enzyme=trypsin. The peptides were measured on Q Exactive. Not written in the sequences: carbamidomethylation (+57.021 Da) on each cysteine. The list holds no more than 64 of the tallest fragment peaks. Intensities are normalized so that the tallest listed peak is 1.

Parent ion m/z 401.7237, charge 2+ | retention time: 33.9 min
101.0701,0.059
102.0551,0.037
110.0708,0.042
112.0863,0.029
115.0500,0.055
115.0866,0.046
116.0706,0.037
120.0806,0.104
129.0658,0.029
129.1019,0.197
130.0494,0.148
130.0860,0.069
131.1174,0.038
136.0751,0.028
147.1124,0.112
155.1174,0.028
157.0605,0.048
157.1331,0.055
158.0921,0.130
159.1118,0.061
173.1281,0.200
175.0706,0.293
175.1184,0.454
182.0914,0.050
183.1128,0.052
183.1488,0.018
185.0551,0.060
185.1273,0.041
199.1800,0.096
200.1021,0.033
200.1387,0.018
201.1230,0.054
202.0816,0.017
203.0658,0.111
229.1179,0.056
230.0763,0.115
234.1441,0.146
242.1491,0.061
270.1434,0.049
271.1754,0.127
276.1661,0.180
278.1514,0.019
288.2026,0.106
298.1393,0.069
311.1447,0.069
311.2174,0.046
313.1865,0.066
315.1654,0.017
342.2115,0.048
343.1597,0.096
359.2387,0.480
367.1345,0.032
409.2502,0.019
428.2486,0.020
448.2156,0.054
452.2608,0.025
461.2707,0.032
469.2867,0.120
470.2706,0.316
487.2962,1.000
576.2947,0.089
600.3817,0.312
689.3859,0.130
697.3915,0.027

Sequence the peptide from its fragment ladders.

With m/z 401.7237 and charge 2+, the precursor has a neutral mass of 801.433 Da.

For the y series, read from the C-terminus and start from water plus a proton (19.018):
y1 175.1184: +156.1006 = R
y2 288.2026: +113.0842 = L/I
y3 359.2387: +71.0361 = A
y4 487.2962: +128.0575 = Q
y5 600.3817: +113.0855 = L/I
Taking the last y ion from MH+ leaves 202.06 = perhaps A + M, or D + S (order unknown)

Putting the steps together: <gap 202.06>LQALR. This is not a full sequence. Read L as L or I.

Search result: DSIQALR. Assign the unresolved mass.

- DS: calculated 202.059, observed 202.06
The whole peptide comes to 801.434 Da, against 801.433 measured.

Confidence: 99%
Labelled peaks: 101.0701 is immonium Q; 112.0863 is immonium R-NH3; 157.1331 is internal-AL-CO; 158.0921 is y(1)-NH3; 173.1281 is internal-SI-CO; 175.0706 is a(2); 175.1184 is y(1); 183.1128 is internal-SI-H2O; 185.0551 is b(2)-H2O; 185.1273 is internal-AL; 200.1021 is internal-QA; 201.1230 is internal-SI; 203.0658 is b(2); 242.1491 is internal-IQ; 271.1754 is y(2)-NH3; 288.2026 is y(2); 298.1393 is b(3)-H2O; 313.1865 is internal-IQA; 342.2115 is y(3)-NH3; 359.2387 is y(3); 469.2867 is y(4)-H2O; 470.2706 is y(4)-NH3; 487.2962 is y(4); 600.3817 is y(5)